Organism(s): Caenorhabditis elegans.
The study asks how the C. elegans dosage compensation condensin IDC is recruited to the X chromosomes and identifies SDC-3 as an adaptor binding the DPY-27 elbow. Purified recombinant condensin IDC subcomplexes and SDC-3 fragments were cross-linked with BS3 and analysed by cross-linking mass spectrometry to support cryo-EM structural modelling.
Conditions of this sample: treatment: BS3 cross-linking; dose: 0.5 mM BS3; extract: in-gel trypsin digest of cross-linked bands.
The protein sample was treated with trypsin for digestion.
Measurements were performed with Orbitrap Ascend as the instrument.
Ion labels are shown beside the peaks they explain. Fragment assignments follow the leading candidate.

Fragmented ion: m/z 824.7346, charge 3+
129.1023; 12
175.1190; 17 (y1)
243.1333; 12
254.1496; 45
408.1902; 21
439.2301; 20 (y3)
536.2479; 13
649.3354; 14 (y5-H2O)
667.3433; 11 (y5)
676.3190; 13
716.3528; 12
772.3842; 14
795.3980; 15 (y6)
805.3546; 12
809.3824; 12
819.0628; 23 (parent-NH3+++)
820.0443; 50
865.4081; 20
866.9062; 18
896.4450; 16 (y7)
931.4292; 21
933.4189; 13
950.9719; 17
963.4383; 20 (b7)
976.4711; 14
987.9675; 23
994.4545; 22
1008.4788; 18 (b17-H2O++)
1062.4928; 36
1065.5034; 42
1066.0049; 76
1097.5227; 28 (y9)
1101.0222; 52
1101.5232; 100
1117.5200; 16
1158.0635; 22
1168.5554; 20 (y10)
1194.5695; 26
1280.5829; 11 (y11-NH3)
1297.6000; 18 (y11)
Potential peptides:
1. KYELD(cam)QEVIEASNTQEVTYR, probability 20%
2. KYELDQE(cam)VIEASNTQEVTYR, probability 20%
3. KYE(cam)LDQEVIEASNTQEVTYR, probability 20%
4. K(cam)YELDQEVIEASNTQEVTYR, probability 5%
These differ only in where the modification sits.